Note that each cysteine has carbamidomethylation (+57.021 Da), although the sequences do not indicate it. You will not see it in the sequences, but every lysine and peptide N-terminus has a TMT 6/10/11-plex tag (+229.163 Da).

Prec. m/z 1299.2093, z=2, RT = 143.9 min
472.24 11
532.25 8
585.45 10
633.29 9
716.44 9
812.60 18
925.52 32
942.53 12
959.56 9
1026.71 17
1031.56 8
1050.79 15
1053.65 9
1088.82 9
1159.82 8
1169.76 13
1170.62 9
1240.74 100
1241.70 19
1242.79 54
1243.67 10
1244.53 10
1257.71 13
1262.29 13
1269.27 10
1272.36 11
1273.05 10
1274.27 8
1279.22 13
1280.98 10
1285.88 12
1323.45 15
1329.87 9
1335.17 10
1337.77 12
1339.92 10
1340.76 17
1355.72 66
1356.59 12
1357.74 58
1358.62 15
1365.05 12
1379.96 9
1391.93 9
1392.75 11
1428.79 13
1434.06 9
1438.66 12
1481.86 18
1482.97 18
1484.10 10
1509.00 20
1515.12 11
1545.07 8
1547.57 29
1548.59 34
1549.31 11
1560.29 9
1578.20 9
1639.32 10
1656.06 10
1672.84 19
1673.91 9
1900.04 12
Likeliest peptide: NQILNLTTDN(deam)ANILLQIDNAR
Confidence: very strong, 98%
PTMs: deamidation on N10; Share of listed intensity explained: 53%; Backbone bonds with an ion: 10 of 20; Source protein: Keratin, type I cytoskeletal 10 (KRT10, P13645); Location: 208-228; Organism: Homo sapiens; Measured neutral mass: 2596.404 Da; Order taken from the database: N1-Q2, T8-D9, N12-I13, Q16-R21
Interpreted peaks:
472.24 11 b2
532.25 8 ?
585.45 10 b3 or y10(2+)
633.29 9 ?
716.44 9 y6
812.60 18 b5
925.52 32 b6
942.53 12 y8
959.56 9 ?
1026.71 17 b7
1031.56 8 ?
1050.79 15 ?
1053.65 9 ?
1088.82 9 ?
1159.82 8 ?
1169.76 13 y10
1170.62 9 y10 M+1
1240.74 100 y11
1241.70 19 y11 M+1
1242.79 54 b9
1243.67 10 b9 M+1
1244.53 10 ?
1257.71 13 ?
1262.29 13 ?
1269.27 10 ?
1272.36 11 ?
1273.05 10 ?
1274.27 8 ?
1279.22 13 ?
1280.98 10 ?
1285.88 12 ?
1323.45 15 ?
1329.87 9 ?
1335.17 10 ?
1337.77 12 y12-H2O
1339.92 10 ?
1340.76 17 b10-NH3
1355.72 66 y12
1356.59 12 y12 M+1
1357.74 58 b10
1358.62 15 b10 M+1
1365.05 12 ?
1379.96 9 ?
1391.93 9 ?
1392.75 11 ?
1428.79 13 b11
1434.06 9 ?
1438.66 12 ?
1481.86 18 ?
1482.97 18 ?
1484.10 10 ?
1509.00 20 ?
1515.12 11 ?
1545.07 8 ?
1547.57 29 ?
1548.59 34 ?
1549.31 11 ?
1560.29 9 ?
1578.20 9 ?
1639.32 10 ?
1656.06 10 ?
1672.84 19 y15
1673.91 9 y15 M+1
1900.04 12 y17

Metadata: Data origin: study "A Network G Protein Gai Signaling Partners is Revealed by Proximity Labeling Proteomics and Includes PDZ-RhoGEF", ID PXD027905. This one is from Homo sapiens. The proteins had been digested by trypsin. The fragmentation method was CID, and the measurements were made on Orbitrap Fusion. Expect fragment mass errors of up to 0.5 m/z.